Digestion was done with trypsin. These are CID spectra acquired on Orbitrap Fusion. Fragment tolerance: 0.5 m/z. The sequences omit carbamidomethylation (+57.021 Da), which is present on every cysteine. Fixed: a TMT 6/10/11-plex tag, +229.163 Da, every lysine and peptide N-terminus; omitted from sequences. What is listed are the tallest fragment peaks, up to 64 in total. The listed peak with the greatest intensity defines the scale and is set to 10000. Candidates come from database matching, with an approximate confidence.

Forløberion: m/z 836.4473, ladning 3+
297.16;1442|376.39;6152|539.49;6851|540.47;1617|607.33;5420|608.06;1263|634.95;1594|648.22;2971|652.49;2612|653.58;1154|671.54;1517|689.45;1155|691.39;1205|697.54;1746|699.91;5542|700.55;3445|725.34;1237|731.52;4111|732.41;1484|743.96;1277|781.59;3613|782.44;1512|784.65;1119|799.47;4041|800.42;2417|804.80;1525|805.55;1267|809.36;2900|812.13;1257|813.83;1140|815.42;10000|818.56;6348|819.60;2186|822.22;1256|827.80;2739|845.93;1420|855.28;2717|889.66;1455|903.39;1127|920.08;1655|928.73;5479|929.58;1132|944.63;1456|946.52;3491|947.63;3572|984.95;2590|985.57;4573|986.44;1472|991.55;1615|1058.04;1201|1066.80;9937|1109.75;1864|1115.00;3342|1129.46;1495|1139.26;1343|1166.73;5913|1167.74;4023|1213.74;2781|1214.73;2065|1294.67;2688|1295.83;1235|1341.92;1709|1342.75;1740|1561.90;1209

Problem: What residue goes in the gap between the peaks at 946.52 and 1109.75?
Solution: Delta = 163.23; match: tyrosine (Y) (residue mass 163.06).

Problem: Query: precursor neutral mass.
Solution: Evaluating 3 × (m/z − 1.00728) gives 2506.320 Da.

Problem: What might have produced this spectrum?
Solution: ATSEISPAQVQGYFM(ox)LYK
Probability: 99%

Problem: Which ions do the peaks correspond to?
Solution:
376.39	y1
539.49	y2
540.47	y2 iso1
607.33	b10(2+)
648.22	y8(2+)
652.49	y3
653.58	y3 iso1
671.54	b11(2+)
697.54	y9(2+)
699.91	b12(2+)
731.52	b5
732.41	b5 iso1
781.59	b13(2+) or y4-H2O
799.47	y4
800.42	y4 iso1
818.56	b6
819.60	b6 iso1
845.93	y12(2+) or b14-H2O(2+)
855.28	b14(2+)
928.73	b15(2+)
946.52	y5
984.95	b16(2+)
1066.80	b17(2+)
1109.75	y6
1166.73	y7
1167.74	y7 iso1
1213.74	b10
1214.73	b10 iso1
1294.67	y8
1295.83	y8 iso1
1341.92	b11
1342.75	b11 iso1
1561.90	b13